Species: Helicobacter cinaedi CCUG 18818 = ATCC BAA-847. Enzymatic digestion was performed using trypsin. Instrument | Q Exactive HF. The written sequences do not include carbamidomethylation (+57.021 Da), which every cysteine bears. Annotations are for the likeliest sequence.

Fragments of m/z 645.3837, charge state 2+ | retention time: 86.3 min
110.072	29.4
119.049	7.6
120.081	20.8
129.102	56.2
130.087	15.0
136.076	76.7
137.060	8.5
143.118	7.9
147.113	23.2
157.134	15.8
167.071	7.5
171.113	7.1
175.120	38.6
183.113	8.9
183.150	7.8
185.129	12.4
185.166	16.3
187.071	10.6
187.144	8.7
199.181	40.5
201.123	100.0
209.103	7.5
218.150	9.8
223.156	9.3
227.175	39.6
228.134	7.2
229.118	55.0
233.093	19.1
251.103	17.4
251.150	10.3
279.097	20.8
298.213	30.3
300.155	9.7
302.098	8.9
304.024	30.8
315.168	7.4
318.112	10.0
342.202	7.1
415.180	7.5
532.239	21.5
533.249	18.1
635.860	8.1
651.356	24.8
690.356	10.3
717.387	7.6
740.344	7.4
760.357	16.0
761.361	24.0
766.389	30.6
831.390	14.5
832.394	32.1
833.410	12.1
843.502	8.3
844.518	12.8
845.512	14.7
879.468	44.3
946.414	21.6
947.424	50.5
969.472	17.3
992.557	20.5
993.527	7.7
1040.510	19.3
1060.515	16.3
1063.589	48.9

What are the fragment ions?
y9 1063.589, y7 879.468, a2 199.181, b2 227.175, y1 175.120, y6 766.389, b3 298.213, y5 651.356, immonium F 120.081, y8 992.557, int LLD 342.202

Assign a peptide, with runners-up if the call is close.
ILALLDSNFKR
How sure: 0.99

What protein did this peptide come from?
Alanine--tRNA ligase (alaS, A0AAI8QHM3), residues 537 to 547.

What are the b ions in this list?
b2 and b3.